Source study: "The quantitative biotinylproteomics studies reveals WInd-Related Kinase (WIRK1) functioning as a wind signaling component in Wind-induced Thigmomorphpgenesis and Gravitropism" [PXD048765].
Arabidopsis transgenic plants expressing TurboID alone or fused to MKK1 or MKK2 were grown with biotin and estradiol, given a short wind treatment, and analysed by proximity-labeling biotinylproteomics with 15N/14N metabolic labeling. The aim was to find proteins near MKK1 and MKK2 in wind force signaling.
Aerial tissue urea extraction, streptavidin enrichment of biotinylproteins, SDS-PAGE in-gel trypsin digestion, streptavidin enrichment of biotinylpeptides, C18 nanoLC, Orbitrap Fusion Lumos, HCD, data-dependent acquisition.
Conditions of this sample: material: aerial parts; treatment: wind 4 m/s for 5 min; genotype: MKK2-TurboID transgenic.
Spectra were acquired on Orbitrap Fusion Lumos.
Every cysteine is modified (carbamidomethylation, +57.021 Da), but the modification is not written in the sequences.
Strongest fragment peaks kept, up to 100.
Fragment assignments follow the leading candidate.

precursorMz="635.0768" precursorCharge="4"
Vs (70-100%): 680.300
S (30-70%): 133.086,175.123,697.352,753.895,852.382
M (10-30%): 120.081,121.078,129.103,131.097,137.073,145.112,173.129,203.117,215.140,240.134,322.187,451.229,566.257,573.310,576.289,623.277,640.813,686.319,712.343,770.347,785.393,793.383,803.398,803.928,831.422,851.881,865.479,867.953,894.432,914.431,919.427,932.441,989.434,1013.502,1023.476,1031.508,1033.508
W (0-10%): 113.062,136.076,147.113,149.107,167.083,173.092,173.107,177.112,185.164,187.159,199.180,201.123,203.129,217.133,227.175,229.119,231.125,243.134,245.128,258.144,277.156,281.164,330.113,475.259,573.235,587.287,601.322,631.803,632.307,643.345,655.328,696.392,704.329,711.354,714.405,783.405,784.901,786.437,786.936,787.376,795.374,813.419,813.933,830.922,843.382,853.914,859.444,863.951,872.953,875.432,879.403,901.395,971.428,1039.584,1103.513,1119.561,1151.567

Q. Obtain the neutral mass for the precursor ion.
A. 2536.278 Da, i.e. (m/z − 1.00728) × 4.

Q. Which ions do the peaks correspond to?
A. 322.187: y2, 451.229: y3, 566.257: y4, 623.277: y5, 680.300: y6, 793.383: y7, 894.432: y8, 1023.476: y9, 1151.567: y10, 576.289: y10(2+), 640.813: y11(2+), 697.352: y12(2+), 753.895: y13(2+), 867.953: y15(2+), 704.329: b6, 803.398: b7, 932.441: b8, 1031.508: b9, 872.953: b15(2+), 631.803: y11-H2O(2+), 859.444: y15-NH3(2+), 330.113: b3-H2O, 573.235: b5-H2O, 686.319: b6-H2O, 785.393: b7-H2O, 914.431: b8-H2O, 1013.502: b9-H2O, 813.419: b14-H2O(2+), 863.951: b15-H2O(2+), 173.092: a2, 199.180: internal-LL-CO, 201.123: internal-VE-CO, 215.140: internal-TI, 227.175: internal-LL, 229.119: internal-VE, 240.134: internal-EK-H2O, 243.134: internal-LE, 258.144: internal-EK, 120.081: Imm-F, 632.307: y11-H2O(2+) iso1, 813.933: b14-H2O(2+) iso1

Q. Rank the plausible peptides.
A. EAM(ox)DKLVEVLLEKETIGGDEFR
Conf.: 0.99